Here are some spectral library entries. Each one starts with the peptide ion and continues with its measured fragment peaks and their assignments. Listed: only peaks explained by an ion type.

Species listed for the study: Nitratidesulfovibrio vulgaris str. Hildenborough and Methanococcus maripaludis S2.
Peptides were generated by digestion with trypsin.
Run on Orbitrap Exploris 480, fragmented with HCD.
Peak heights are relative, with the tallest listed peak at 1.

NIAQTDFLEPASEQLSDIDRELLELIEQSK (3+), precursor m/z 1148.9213
(129.102,0.03) "y1-H2O"
(200.105,0.08) "internal AQ"
(200.140,0.49) "a2"
(228.135,0.38) "b2"
(299.172,0.19) "b3"
(301.150,0.03) "internal AQT"
(362.205,0.06) "y3"
(364.152,0.03) "internal TDF"
(416.178,0.06) "internal AQTD"
(427.231,0.08) "b4"
(491.247,0.12) "y4"
(528.282,0.07) "b5"
(604.332,0.06) "y5"
(643.305,0.05) "b6"
(717.425,0.07) "y6"
(773.352,0.04) "b7-NH3"
(790.372,0.06) "b7"
(846.461,0.05) "y7"
(886.442,0.03) "b8-NH3"
(903.458,0.05) "b8"
(1015.049,0.03) "y17^2"
(1032.502,0.05) "b9"
(1123.081,0.06) "y19^2"
(1158.608,0.03) "y20^2"
(1198.125,0.03) "y21-H2O^2"
(1198.615,0.07) "y21-NH3^2"
(1207.132,1.00) "y21^2"
(1262.649,0.10) "y22-H2O^2"
(1271.655,0.38) "y22^2"
(1328.198,0.29) "y23^2"
(1357.768,0.04) "y11"
(1401.733,0.21) "y24^2"
(1450.742,0.04) "y25-NH3^2"
(1459.246,0.20) "y25^2"
(1509.768,0.29) "y26^2"
(1565.283,0.09) "y27-NH3^2"
(1573.797,0.07) "y27^2"
(1609.312,0.12) "y28^2"
How sure: 99%

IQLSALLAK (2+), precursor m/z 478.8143
(129.103,0.06) "y1-H2O"
(130.087,0.02) "y1-NH3"
(147.113,0.08) "y1"
(157.134,0.08) "internal AL-CO"
(185.129,0.06) "internal AL"
(214.156,0.07) "a2"
(218.151,0.11) "y2"
(225.124,0.16) "b2-NH3"
(242.151,0.42) "b2"
(254.152,0.05) "internal LSA-H2O"
(272.161,0.10) "internal LSA"
(298.212,0.02) "internal ALL"
(331.235,0.15) "y3"
(355.238,0.03) "b3"
(385.246,0.16) "internal LSAL"
(413.265,0.23) "y8-H2O^2"
(444.320,0.08) "y4"
(496.279,0.08) "b5-NH3"
(498.332,0.05) "y5-NH3"
(513.304,0.03) "b5"
(515.358,0.09) "y5"
(602.390,0.38) "y6"
(609.367,0.04) "b6-NH3"
(715.474,1.00) "y7"
(825.524,0.03) "y8-H2O"
(826.507,0.28) "y8-NH3"
(843.529,0.26) "y8"
How sure: 99%

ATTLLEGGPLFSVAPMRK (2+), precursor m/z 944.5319
(120.081,0.13) "F immonium"
(129.103,0.21) "y1-H2O"
(147.114,0.05) "y1"
(173.093,0.05) "b2"
(187.146,0.06) "internal TL-CO"
(215.141,0.07) "internal TL"
(243.135,0.05) "internal LE"
(256.130,0.40) "b3-H2O"
(274.142,0.13) "b3"
(359.231,0.11) "a4"
(369.215,0.31) "b4-H2O"
(387.226,0.28) "b4"
(429.271,0.04) "internal TTLL"
(472.317,0.07) "a5"
(482.303,0.09) "b5-H2O"
(500.312,0.10) "b5"
(531.310,0.44) "y4"
(593.332,0.05) "y11-NH3^2"
(602.346,0.31) "y5"
(611.348,0.06) "b6-H2O"
(629.352,0.05) "b6"
(630.357,0.08) "y12^2"
(668.367,0.05) "b7-H2O"
(686.380,0.06) "b7"
(694.875,0.09) "y13^2"
(701.424,0.10) "y6"
(725.389,0.05) "b8-H2O"
(743.399,0.05) "b8"
(751.419,0.14) "y14^2"
(788.449,0.32) "y7"
(807.957,0.11) "y15^2"
(858.486,0.13) "y16^2"
(935.518,0.32) "y8"
(1145.654,0.51) "y10"
(1202.676,0.34) "y11"
(1259.698,1.00) "y12"
(1370.732,0.05) "y13-H2O"
(1388.742,0.81) "y13"
(1501.831,0.34) "y14"
How sure: 99%

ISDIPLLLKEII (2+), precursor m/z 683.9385
(102.055,0.04) "E immonium"
(132.103,0.09) "y1"
(173.130,0.08) "a2"
(183.114,0.03) "b2-H2O"
(183.151,0.03) "internal IP-CO"
(201.125,0.26) "b2"
(211.145,0.09) "internal IP"
(229.119,0.03) "internal DI"
(242.188,0.04) "internal LK"
(258.148,0.03) "internal KE"
(288.159,0.04) "a3"
(298.141,0.30) "b3-H2O"
(316.152,1.00) "b3"
(324.230,0.21) "internal IPL"
(371.232,0.09) "internal LKE"
(401.241,0.40) "a4"
(429.238,0.10) "b4"
(437.314,0.19) "internal IPLL"
(469.822,0.11) "y8^2"
(484.315,0.07) "y4-H2O"
(502.328,0.15) "y4"
(526.293,0.03) "b5"
(565.408,0.17) "internal PLLLK"
(597.396,0.06) "y5-H2O"
(615.406,0.11) "y5"
(639.375,0.08) "b6"
(694.452,0.34) "internal PLLLKE"
(728.499,0.08) "y6"
(752.458,0.05) "b7"
(841.584,0.04) "y7"
(920.621,0.08) "y8-H2O"
(938.634,0.65) "y8"
(1104.669,0.05) "b10-H2O"
(1122.684,0.24) "b10"
How sure: 99%

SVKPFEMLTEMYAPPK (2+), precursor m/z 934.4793
(129.103,1.00) "y1-H2O"
(136.076,0.05) "Y immonium"
(159.114,0.07) "a2"
(187.108,0.03) "b2"
(244.166,0.09) "y2"
(341.220,0.48) "y3"
(374.173,0.06) "internal PFE"
(412.257,0.08) "b4"
(505.214,0.04) "internal PFEM"
(575.319,0.05) "y5"
(618.296,0.03) "internal PFEML"
(706.362,0.03) "y6"
(777.375,0.04) "y13^2"
(841.424,0.11) "y14^2"
(841.926,0.15) "y14^2 13C"
(936.462,0.07) "y8"
(1049.541,0.05) "y9"
(1180.593,0.12) "y10"
(1309.625,0.04) "y11"
(1456.699,0.04) "b12"
(1527.738,0.03) "b13"
(1553.746,0.22) "y13"
(1554.750,0.24) "y13 13C"
How sure: 99%